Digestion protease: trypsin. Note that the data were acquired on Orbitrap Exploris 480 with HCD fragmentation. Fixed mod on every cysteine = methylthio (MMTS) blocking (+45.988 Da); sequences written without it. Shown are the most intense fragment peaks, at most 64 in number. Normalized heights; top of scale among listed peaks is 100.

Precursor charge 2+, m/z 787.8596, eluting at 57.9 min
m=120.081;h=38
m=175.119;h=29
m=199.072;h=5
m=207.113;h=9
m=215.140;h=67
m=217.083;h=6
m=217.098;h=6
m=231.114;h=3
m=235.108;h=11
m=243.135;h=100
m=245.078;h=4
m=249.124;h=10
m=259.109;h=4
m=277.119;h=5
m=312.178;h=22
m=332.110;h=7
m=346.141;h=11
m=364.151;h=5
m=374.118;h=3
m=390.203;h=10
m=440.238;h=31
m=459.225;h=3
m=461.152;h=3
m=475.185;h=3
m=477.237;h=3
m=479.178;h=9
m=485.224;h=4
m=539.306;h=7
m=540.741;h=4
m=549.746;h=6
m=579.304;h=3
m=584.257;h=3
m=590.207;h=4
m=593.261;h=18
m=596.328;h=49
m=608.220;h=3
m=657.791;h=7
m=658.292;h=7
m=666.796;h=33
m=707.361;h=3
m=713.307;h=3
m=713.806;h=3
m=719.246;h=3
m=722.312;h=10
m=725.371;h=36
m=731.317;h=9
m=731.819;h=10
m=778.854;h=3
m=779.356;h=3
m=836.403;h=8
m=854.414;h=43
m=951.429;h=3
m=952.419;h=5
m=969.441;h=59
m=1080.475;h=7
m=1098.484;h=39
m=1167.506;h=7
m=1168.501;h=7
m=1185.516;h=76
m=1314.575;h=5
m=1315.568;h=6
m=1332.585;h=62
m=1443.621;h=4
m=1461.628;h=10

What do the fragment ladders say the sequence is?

Charge 2+ and m/z 787.8596 put the neutral mass of the precursor at 1573.705 Da.

Here is the y series, read from the C-terminus and starting from water plus a proton (19.018):
y1 175.119: +156.101 = R
y2 312.178: +137.059 = H
y3 440.238: +128.060 = Q
y4 539.306: +99.068 = V
y5 596.328: +57.022 = G
y6 725.371: +129.043 = E
y7 854.414: +129.043 = E
y8 969.441: +115.027 = D
y9 1098.484: +129.043 = E
y10 1185.516: +87.032 = S
y11 1332.585: +147.069 = F
y12 1461.628: +129.043 = E
Delta (MH+ - last y): 113.08 = L/I

b series (read from the N-terminus; start 1.007, a proton):
b2 243.135: +242.128 = perhaps E + L/I, or K + N (order unknown)
b3 390.203: +147.068 = F
b4 477.237: +87.034 = S

The matched peptide reads IEFSEDEEGVQHR and has a calculated mass of 1573.701 Da. These steps cannot tell L from I.

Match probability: 99%
Peak annotations: 120.081 F immonium, 175.119 y1, 199.072 int SE-H2O, 207.113 int FS-CO, 215.140 a2, 217.083 int SE, 217.098 int FS-H2O, 235.108 int FS, 243.135 b2, 245.078 int ED, 249.124 int EF-CO, 259.109 int EF-H2O, 277.119 int EF, 312.178 y2, 332.110 int SED, 346.141 int EFS-H2O, 364.151 int EFS, 374.118 int EDE, 390.203 b3, 440.238 y3, 459.225 b4-H2O, 461.152 int SEDE, 477.237 b4, 479.178 int FSED, 485.224 y8(2+), 539.306 y4, 540.741 y9-H2O(2+), 549.746 y9(2+), 579.304 y5-NH3, 584.257 y10-H2O(2+), 593.261 y10(2+), 596.328 y5, 657.791 y11-H2O(2+), 658.292 y11-H2O(2+) iso1, 666.796 y11(2+), 707.361 y6-H2O, 722.312 y12-H2O(2+), 725.371 y6, 731.317 y12(2+), 731.819 y12(2+) iso1, 778.854 precursor-H2O(2+), 779.356 precursor-H2O(2+) iso1, 836.403 y7-H2O, 854.414 y7, 951.429 y8-H2O, 952.419 y8-NH3, 969.441 y8, 1080.475 y9-H2O, 1098.484 y9, 1167.506 y10-H2O, 1168.501 y10-H2O iso1, 1185.516 y10, 1314.575 y11-H2O, 1315.568 y11-NH3, 1332.585 y11, 1443.621 y12-H2O, 1461.628 y12